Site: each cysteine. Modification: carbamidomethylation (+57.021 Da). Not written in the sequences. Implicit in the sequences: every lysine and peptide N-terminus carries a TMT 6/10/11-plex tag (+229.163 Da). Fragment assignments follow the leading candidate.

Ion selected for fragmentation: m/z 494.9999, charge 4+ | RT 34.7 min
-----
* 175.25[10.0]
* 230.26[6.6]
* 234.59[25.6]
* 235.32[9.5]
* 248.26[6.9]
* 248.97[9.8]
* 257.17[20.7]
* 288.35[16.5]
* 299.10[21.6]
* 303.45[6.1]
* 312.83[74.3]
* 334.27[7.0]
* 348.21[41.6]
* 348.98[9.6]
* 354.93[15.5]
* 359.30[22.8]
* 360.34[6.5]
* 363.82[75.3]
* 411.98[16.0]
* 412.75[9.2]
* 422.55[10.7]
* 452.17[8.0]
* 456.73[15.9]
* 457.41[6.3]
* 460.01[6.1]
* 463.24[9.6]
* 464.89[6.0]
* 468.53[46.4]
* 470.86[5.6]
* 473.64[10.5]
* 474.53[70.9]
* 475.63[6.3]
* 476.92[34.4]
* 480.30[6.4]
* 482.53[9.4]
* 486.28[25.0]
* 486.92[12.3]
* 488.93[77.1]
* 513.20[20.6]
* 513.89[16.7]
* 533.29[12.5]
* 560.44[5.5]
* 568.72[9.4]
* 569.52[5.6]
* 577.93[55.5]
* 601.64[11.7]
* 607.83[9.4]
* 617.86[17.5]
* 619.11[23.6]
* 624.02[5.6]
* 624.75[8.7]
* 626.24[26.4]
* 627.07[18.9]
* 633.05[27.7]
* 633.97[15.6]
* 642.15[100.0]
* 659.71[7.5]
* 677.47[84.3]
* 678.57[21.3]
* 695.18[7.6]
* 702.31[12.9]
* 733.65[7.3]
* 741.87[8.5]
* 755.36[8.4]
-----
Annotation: y1 +R (175.25); y5^2 (363.82); y7^2 +AD (456.73); y8^2 +L (513.20); y9^2 +E (577.93); y10^2 +Q (642.15); y11^2 +A (677.47); b1 +E (359.30); b3^2 +HQ (312.83); b4 +A (695.18); b4^2 (348.21); b6^2 +QE (476.92); b7^2 +L (533.29); b9^2 +AD (626.24); b11^2 +EE (755.36); y3 or a2 (468.53); b8^2 or y9-H2O^2 (568.72); b1 13C (360.34)
Match: EHQAQELADEEHRR (confidence 0.99)
Precursor mass error: +2.1 ppm | Intensity explained: 49% | Protein: Uncharacterized protein (PAPYR_6618, A0ABQ8UHY6) | Position in protein: 340-353 | Organism: Paratrimastix pyriformis | Residues whose order the peaks leave open: H2-Q3, A8-D9, H12-R13

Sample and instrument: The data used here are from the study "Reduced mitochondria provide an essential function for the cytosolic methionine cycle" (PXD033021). The biological material was derived from Paratrimastix pyriformis. Recorded for this sample: material: cells; tmt channels: differential centrifugation subcellular fractions (LOPIT). The peptides result from digestion with trypsin. Acquired on Orbitrap Fusion with CID. Fragment m/z values are accurate only to about 0.5.